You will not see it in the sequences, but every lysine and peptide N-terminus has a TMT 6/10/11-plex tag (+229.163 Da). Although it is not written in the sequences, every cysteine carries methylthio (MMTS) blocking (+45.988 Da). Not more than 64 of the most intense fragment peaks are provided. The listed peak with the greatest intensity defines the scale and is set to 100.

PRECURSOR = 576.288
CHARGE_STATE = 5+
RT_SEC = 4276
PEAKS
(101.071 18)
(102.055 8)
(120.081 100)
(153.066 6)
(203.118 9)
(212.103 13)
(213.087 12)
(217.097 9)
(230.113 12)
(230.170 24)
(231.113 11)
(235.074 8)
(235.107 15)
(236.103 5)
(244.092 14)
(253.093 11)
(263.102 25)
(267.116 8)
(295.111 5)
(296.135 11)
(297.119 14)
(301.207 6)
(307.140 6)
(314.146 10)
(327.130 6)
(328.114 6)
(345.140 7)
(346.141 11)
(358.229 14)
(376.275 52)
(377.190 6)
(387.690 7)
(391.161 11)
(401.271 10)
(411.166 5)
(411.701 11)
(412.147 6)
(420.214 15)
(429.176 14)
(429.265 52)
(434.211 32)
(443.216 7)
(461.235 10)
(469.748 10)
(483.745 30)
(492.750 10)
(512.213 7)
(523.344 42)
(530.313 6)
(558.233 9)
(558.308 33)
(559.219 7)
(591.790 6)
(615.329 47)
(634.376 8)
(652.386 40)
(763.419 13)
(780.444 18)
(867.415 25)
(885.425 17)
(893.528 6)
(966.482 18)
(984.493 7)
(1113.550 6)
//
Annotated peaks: y(1) (376.275) | y(2) (523.344) | y(3) (652.386) | y(4) (780.444) | y(5) (893.528) | b(1) (301.207) | b(2) (358.229) | b(3) (429.265) | b(4) (558.308) | b(5) (615.329) | b(8) (885.425) | b(9) (984.493) | y(3)-H2O (634.376) | y(4)-NH3 (763.419) | b(8)-H2O (867.415) | b(9)-H2O (966.482) | b(10)-H2O (1113.550) | a(3) (401.271) | a(4) (530.313) | int(QT-H2O) (212.103) | int(FS-H2O) (217.097) | int(QT) (230.113) | int(SM(ox)) (235.074) | int(FS) (235.107) | int(DQ) (244.092) | int(FD) (263.102) | int(M(ox)F-CO) (267.116) | int(M(ox)F) (295.111) | int(AEGS(-h2o)) (327.130) | int(DQT) (345.140) | int(FDQ) (391.161) | imm. Q (101.071) | imm. E (102.055) | imm. F (120.081) | whole tag (230.170)
Possible sequences:
1. AGAEGS(-h2o)SNVFSM(ox)FDQTQIQEFK (0.45)
2. AGAEGSS(-h2o)NVFSM(ox)FDQTQIQEFK (0.45)
The site of the modification is ambiguous.
From protein: Myosin regulatory light chain 11 (Myl11, P97457) | Species: Mus musculus | Measured neutral mass: 2876.404 Da

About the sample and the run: Taxonomy: Mus musculus. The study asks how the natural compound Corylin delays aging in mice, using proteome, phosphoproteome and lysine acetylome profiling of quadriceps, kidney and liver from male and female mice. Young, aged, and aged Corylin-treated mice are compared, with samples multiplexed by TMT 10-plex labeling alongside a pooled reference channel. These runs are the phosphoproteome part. Conditions of this sample: strain: C57BL/6J; material: quadriceps muscle; extract: TiO2 phosphopeptide enrichment (acetyl-lysine flow-through); sex: female; mixed groups: young, aged, aged + Corylin, pooled reference. Protein cleavage by trypsin. Spectra were acquired on Orbitrap Fusion Lumos.